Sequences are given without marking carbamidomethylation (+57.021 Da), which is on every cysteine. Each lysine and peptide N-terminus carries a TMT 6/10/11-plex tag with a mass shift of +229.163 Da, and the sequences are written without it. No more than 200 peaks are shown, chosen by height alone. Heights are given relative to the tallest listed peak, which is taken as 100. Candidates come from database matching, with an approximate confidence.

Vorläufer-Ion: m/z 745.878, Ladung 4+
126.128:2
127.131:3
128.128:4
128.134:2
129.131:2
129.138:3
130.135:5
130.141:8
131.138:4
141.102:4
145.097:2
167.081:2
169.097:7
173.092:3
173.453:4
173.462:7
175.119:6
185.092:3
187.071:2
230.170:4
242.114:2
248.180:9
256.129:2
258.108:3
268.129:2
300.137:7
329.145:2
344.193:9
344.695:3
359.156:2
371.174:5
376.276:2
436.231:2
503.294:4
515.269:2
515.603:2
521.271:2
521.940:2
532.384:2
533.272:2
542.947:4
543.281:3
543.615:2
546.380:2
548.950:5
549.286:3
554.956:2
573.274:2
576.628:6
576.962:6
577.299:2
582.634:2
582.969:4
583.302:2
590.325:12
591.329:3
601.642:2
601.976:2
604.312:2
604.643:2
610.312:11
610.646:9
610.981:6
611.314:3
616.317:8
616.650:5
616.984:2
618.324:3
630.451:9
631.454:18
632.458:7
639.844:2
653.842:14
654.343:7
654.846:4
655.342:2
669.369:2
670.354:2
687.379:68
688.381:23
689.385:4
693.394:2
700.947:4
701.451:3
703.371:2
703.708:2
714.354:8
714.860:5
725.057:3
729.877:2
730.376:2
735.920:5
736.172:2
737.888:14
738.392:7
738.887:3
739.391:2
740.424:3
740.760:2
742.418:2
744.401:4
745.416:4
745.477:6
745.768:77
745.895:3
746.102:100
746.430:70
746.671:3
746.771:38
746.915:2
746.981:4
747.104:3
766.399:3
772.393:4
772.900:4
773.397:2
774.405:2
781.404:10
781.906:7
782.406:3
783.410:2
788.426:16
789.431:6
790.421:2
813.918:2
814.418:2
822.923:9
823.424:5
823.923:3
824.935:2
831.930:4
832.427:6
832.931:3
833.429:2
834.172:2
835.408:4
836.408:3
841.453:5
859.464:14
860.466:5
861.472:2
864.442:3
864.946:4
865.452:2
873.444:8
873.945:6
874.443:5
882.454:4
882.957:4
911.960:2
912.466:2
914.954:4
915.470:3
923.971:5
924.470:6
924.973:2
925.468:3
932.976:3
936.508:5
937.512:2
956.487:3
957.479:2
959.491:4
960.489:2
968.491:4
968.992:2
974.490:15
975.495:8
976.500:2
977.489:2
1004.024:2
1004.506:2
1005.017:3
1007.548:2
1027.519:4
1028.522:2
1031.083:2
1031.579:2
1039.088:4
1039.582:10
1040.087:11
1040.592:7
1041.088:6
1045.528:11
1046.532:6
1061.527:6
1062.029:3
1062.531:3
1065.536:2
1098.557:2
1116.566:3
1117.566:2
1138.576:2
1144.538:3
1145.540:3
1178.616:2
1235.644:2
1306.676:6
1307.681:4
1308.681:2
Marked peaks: y1 +R (175.12); y5 (503.29); y6 +S (590.33); y7 +P (687.38); y7^2 (344.19); y8 +T (788.43); y9 +A (859.46); y10 +D (974.49); y11 +A (1045.53); y12 +A (1116.57); y19^2 (873.44); b9 (1065.54); b9^2 (533.27); b10 +L (1178.62); b11 +G (1235.64); b11^2 (618.32); b12 +A (1306.68); b12^2 (653.84); b14^2 +PA (737.89); b15^2 +S (781.40); b16^2 +T (831.93); b17^2 +T (882.45); b18^2 +T (932.98); b19^2 +A (968.49); b21^2 +AD (1061.53); y7-H2O (669.37); y7-NH3 (670.35); y10-H2O (956.49); y11-H2O (1027.52); y12-H2O (1098.56); b15-H2O^2 (772.39); b16-H2O^2 (822.92); b18-H2O^2 (923.97); b19-H2O^2 (959.49); int(AP-CO) (141.10); int(TA-CO) (145.10); int(PS-H2O) (167.08); int(AP) (169.10); int(TA) (173.09); int(PS) (185.09); int(AD) (187.07); int(PGS) (242.11); int(PAS) (256.13); int(AAD) (258.11); int(MAP) (300.14); int(PGSS) (329.15); int(TAAD) (359.16); int(AMAP) (371.17); cleaved tag (230.17); tag reporter (126.13); tag reporter (127.13); tag reporter (128.13); tag reporter (128.13); tag reporter (129.13); tag reporter (129.14); tag reporter (130.14); tag reporter (130.14); tag reporter (131.14); y7^2 isotope (344.70); y6 isotope (591.33); b12^2 isotope (654.34); b12^2 2nd isotope (654.85); b12^2 3rd isotope (655.34); y7 isotope (688.38); y7 2nd isotope (689.39); b14^2 isotope (738.39); b14^2 2nd isotope (738.89); b14^2 3rd isotope (739.39); b15-H2O^2 isotope (772.90); b15-H2O^2 2nd isotope (773.40); b15^2 isotope (781.91); b15^2 2nd isotope (782.41); y8 isotope (789.43); b16-H2O^2 isotope (823.42); b16-H2O^2 2nd isotope (823.92); b16^2 isotope (832.43); b16^2 2nd isotope (832.93); b16^2 3rd isotope (833.43); y9 isotope (860.47); y9 2nd isotope (861.47); y19^2 isotope (873.95); y19^2 2nd isotope (874.44); b17^2 isotope (882.96); b18-H2O^2 isotope (924.47); b18-H2O^2 2nd isotope (924.97); b18-H2O^2 3rd isotope (925.47); b19^2 isotope (968.99); y10 isotope (975.50); y10 2nd isotope (976.50); y11-H2O isotope (1028.52); y11 isotope (1046.53); b21^2 isotope (1062.03); b21^2 2nd isotope (1062.53); y12 isotope (1117.57); b12 isotope (1307.68); b12 2nd isotope (1308.68)
ID: PAMAPGSSHLGAPASTTTAADATPSGSLAR (prob. 99%)
Modified residues: only the fixed ones | Formula: C122[13C]4H207N36[15N]O44S | Share of listed intensity explained: 45% | Bonds covered: 17 of 29 | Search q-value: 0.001 | From protein: Coronin-1B (CORO1B, Q9BR76) | Precursor neutral mass: 2979.483 Da | Residues whose order the peaks leave open: P1-H9, P13-A14, G26-A29

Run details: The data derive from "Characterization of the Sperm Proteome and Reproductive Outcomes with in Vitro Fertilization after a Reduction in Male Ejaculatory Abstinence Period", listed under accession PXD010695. Source organism: Homo sapiens. Sample conditions: material: sperm from semen; clinical group: normal. The enzyme used for digestion was trypsin. The instrument was Orbitrap Fusion, and the fragmentation method was HCD.